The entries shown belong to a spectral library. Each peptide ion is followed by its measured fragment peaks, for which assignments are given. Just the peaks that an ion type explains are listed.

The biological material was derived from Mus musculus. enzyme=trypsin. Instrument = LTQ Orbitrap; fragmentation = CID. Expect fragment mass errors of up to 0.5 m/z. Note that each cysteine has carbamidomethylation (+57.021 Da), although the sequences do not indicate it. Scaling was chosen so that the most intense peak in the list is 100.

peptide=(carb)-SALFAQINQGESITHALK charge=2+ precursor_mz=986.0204
peak 533.01 52 [b5]
peak 682.32 34 [y6]
peak 769.50 90 [y7]
peak 774.24 30 [b7]
peak 920.80 57 [y17^2]
peak 955.13 100 [y9]
peak 1016.13 50 [b9]
peak 1197.43 83 [y11]
peak 1292.39 37 [y12-18]
peak 1310.54 71 [y12]
peak 1509.55 42 [y14]
peak 1640.66 36 [b15]
P(correct): 0.85